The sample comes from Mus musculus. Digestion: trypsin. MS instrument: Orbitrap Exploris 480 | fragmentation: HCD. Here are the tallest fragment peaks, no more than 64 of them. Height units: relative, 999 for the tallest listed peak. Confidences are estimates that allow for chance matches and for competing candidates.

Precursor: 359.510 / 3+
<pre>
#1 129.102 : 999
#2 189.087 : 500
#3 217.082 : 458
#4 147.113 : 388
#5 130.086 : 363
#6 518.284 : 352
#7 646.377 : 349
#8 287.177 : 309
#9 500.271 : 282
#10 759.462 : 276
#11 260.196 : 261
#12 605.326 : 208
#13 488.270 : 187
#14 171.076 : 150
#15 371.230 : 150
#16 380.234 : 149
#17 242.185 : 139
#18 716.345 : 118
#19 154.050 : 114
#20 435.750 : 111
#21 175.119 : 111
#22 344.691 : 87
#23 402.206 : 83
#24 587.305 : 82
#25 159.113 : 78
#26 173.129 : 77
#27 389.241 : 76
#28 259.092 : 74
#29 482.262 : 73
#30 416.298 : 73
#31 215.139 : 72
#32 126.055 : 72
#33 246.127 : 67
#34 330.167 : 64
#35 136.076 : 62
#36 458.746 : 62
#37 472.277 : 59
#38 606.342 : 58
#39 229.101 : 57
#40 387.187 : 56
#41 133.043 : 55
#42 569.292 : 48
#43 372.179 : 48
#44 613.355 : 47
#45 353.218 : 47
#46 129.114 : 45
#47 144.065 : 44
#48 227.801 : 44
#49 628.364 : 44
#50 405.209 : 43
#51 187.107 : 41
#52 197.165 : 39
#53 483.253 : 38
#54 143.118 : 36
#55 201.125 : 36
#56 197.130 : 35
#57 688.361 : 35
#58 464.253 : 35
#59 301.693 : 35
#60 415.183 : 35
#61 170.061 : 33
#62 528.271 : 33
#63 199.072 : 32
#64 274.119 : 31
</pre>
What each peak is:
mz,ion
129.114,Imm-R
133.043,a1
175.119,y1
246.127,a2
274.119,b2
287.177,y4++
344.691,y5++
387.187,b6++
402.206,y6++
458.746,y7++
688.361,y5
Possible peptides:
1) C(+57.02)LDDLRER [highly likely]
2) RDASEEELK [less likely]
More than one sequence is compatible with the scan.
Modifications: carbamidomethylation on C1 | Share of listed intensity explained: 11% | Backbone bonds with an ion: 6 of 7 | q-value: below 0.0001 | Protein's organism: Mus musculus | Order not shown by the fragments: L5-R6